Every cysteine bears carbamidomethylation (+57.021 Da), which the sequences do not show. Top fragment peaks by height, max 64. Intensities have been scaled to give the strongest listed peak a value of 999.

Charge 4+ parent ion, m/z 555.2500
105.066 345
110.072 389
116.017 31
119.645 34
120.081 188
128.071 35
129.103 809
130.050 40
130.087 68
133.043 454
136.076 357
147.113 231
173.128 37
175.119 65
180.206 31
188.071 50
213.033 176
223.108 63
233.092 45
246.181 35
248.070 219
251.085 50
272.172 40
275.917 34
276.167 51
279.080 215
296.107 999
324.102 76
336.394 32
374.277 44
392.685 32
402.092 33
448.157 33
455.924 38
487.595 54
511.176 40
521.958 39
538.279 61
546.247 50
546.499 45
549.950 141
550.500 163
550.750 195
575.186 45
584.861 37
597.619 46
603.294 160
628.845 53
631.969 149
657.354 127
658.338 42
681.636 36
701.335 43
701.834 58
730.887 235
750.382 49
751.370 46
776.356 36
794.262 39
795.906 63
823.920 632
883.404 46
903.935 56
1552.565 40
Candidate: CYSCGEFGHIQKDCTKVK as its M+1 isotope
Estimated confidence: strong
Bond coverage: 10 of 17
Protein's organism: Homo sapiens
Precursor neutral mass: 2216.971 Da (M+1 peak)
Order not shown by the fragments: C1-Y2, G5-E6, H9-K12, D13-T15
Fragment annotation:
immonium H: 110.072
immonium F: 120.081
y1-H2O: 129.103
y1-NH3: 130.087
a1: 133.043
immonium Y: 136.076
y1: 147.113
y2: 246.181
int(SC): 248.070
a2: 296.107
b2: 324.102
y3: 374.277
y12^3: 487.595
prec-H2O^4: 550.500
prec-NH3^4: 550.750
y10^2: 628.845
y16^3: 631.969
y11^2: 657.354
y12^2: 730.887
y6: 750.382
y14^2: 823.920
y15^2: 903.935

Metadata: Biological source: Homo sapiens. Sample details: strain: K562; material: cytoplasmic fraction; extract: total protein; method: nanoLC-MS/MS Q Exactive Plus, data-dependent. Proteins were subjected to digestion with trypsin. Precursors were fragmented using HCD.